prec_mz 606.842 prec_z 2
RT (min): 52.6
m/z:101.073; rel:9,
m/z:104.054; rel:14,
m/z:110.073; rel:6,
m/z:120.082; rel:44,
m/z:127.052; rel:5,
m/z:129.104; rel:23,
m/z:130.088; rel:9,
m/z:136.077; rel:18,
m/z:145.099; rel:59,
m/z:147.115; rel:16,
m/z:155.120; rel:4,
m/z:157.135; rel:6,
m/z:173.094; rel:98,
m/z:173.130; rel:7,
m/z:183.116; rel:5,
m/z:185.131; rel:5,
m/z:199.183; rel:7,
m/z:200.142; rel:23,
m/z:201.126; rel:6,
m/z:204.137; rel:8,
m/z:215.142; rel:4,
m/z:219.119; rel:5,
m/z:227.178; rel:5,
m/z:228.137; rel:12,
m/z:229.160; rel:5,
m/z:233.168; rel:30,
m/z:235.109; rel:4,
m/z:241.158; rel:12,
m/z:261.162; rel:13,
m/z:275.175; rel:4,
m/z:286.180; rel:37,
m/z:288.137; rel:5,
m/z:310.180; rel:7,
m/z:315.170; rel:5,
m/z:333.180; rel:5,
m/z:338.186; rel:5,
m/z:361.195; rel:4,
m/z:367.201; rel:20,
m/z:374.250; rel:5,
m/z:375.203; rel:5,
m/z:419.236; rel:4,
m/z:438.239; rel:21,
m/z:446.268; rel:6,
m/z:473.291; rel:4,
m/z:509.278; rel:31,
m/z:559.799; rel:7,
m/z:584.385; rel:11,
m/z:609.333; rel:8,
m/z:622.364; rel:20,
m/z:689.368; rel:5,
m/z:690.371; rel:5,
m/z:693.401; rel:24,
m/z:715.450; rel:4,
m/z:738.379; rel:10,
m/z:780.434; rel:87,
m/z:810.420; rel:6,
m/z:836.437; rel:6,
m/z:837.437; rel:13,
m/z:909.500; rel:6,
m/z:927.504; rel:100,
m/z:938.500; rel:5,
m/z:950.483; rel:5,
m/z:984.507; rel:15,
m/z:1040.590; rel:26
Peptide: TAIFSAIAAGYK
Confidence in the match: 99%
PTMs: none; Theoretical neutral mass: 1211.6550 Da; Matched intensity: 71%; Backbone bonds with an ion: 10 of 11; Observed mass: 1211.669 Da
Assigned peaks: 120.082 = imm F, 129.104 = y1-H2O, 130.088 = y1-NH3, 136.077 = imm Y, 145.099 = a2, 147.115 = y1, 157.135 = AI-CO internal, 173.094 = b2, 185.131 = AI internal, 233.168 = IF-CO internal, 235.109 = FS internal, 261.162 = IF internal, 286.180 = b3, 310.180 = y2, 367.201 = y3, 419.236 = AIFS internal, 438.239 = y4, 509.278 = y5, 622.364 = y6, 693.401 = y7, 780.434 = y8, 909.500 = y9-H2O, 927.504 = y9, 1040.590 = y10
Further peaks fit a co-eluting peptide: LSHISTGGGASLEYLEGK, charge 3, m/z 606.99; its peaks: 201.126 = b2, 204.137 = y2, 333.180 = y3, 338.186 = b3, 446.268 = y4, 609.333 = y5, 738.379 = y6, 810.420 = b9, 938.500 = y8

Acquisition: Recorded for this sample: material: bacterial cells; medium: meat simulation medium; time: exponential growth phase. The protein sample was treated with trypsin for digestion. For these measurements the instrument was Q Exactive HF-X and fragmentation was done by HCD.